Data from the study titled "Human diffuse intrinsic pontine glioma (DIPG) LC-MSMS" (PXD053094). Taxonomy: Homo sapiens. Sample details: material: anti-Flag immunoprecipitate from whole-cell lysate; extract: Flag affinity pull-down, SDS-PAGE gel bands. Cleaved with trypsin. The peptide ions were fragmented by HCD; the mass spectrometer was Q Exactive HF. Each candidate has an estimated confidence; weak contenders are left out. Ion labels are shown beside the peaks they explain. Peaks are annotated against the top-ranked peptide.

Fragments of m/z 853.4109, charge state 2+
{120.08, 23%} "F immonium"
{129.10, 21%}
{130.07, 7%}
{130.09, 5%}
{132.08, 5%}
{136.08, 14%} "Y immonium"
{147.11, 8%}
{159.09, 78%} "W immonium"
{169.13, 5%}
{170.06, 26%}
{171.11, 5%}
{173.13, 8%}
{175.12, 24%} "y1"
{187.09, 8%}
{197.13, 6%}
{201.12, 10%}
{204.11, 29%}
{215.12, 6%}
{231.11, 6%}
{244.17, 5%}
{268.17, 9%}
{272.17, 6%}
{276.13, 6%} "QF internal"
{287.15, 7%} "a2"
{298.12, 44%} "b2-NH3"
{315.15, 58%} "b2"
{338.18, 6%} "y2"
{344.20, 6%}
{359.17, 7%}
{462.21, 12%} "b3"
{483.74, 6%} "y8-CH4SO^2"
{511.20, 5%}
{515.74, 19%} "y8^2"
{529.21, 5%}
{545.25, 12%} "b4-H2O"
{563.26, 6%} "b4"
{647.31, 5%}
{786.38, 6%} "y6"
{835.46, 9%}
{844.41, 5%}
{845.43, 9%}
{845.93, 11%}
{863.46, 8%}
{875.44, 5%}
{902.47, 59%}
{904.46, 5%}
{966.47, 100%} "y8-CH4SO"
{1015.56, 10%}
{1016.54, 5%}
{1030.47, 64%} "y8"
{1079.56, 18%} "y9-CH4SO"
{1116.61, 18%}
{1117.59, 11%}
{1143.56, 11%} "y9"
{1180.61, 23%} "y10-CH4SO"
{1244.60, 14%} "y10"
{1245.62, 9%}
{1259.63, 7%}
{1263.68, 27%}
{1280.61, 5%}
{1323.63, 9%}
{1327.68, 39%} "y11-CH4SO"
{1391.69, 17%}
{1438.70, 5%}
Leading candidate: WQFTLPM[Oxidation]M[Oxidation]STLYR (99%)
PTMs: oxidation on M7 and oxidation on M8 | Elemental formula: C78H116N18O21S2 | Monoisotopic mass: 1704.8004 Da | Mass error: +4.0 ppm | Explained intensity: 57% | Bonds covered: 7 of 12 | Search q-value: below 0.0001 | Species: Homo sapiens | Residues the ladder does not order: W1-Q2, P6-M7, M8-L11